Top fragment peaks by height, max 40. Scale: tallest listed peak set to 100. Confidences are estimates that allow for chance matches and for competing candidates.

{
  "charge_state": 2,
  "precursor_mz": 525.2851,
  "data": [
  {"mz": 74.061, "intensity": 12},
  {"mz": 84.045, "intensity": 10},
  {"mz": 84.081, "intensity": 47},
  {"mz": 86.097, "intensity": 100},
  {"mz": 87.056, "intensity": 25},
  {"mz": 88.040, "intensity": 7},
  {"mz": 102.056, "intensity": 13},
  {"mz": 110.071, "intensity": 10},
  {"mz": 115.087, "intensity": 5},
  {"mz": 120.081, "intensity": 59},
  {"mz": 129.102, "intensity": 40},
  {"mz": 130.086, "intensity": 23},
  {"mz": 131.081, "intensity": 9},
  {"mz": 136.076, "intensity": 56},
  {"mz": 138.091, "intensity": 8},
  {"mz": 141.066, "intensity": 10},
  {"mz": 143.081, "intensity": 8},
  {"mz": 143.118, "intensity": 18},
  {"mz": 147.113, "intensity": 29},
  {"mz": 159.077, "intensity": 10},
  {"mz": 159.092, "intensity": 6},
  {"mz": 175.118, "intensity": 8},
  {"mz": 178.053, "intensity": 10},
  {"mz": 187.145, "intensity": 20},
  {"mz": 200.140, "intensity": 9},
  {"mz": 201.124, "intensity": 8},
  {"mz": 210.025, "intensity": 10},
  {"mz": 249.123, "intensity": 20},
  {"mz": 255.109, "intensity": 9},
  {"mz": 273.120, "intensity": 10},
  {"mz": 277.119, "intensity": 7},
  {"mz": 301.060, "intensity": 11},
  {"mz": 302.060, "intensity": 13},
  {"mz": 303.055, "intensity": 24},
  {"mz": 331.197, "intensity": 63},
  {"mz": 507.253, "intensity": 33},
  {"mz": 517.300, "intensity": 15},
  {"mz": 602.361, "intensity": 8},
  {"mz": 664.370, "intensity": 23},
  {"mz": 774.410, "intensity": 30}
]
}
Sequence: GTNLFSVPSK (prob. 99%)
Precursor error: +0.3 ppm | Intensity explained: 58% | Backbone bonds with an ion: 6 of 9 | Protein: Alpha-glucosidase (SAMN05444388_1324, A0A1M5WDD0) | Protein positions: 205-214 | Measured neutral mass: 1048.556 Da | Residues the ladder does not order: G1-T2, S6-V7, P8-S9
Peak identities: y1 (147.113), y3 (331.197), y5 (517.300), y6 (664.370), b2 (159.077), b3 (273.120), y1-18 (129.102), y1-17 (130.086), b2-18 (141.066), b3-18 (255.109), a2 (131.081), imm(T) (74.061), imm(K-17) (84.081), imm(L/I) (86.097), imm(N) (87.056), imm(F) (120.081)

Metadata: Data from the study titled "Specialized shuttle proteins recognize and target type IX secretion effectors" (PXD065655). Sample from Flavobacterium johnsoniae. Sample details: strain: CJ1827 (streptomycin-resistant derivative of ATCC 17061); material: cell lysate; medium: Casitone Yeast Extract (CYE); extract: anti-GFP co-immunoprecipitation after DSSO cross-linking. The sample was digested using trypsin. Mass spectrometer used: Q Exactive Plus. Peaks come from MaxQuant's processed lists, in which most multiply charged fragments are given as 1+.